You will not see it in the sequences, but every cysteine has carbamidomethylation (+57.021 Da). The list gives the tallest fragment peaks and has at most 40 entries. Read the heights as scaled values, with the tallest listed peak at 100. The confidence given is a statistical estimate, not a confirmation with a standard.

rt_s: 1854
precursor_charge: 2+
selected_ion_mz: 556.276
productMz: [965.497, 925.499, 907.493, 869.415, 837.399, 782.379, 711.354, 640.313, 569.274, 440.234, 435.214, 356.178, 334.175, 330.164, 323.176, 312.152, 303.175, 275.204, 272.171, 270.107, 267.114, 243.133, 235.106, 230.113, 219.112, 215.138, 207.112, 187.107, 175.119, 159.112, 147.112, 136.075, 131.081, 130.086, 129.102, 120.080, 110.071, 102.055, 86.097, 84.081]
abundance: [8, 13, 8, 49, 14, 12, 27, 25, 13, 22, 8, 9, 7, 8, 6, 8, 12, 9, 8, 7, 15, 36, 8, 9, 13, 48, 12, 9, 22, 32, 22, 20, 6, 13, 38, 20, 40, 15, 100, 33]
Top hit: LESAAAEHGAR (0.99)
Mods: none; Molecular formula: C45H74N16O17; Monoisotopic mass: 1110.5418 Da; Backbone bonds with an ion: 8 of 10; Protein: ATP synthase gamma chain (atpG, A0A0K2G6Y5); Location: 237-247; Protein's organism: Nitrospira moscoviensis
Matched peaks:
imm(L/I) 86.097
imm(E) 102.055
imm(H) 110.071
y1 175.119
a2 215.138
internal-SAA 230.113
b2 243.133
y3 303.175
b3-18 312.152
b3 330.164
y7(2+) 356.178
y9(2+) 435.214
y4 440.234
y5 569.274
y6 640.313
y7 711.354
y8 782.379
y9 869.415

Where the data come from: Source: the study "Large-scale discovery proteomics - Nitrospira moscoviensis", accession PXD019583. Material from Nitrospira moscoviensis was analysed. Recorded for this sample: run type: fraction series; strain: M-1; genome: NZ_CP011801.1; material: cells; medium: NOB mineral salts medium with nitrite; setting: membrane bioreactor, steady state; extract: soluble protein fraction, high pH reversed-phase fractionated; fraction: high pH fraction 4. Proteolysis: trypsin. Which instrument? Q Exactive.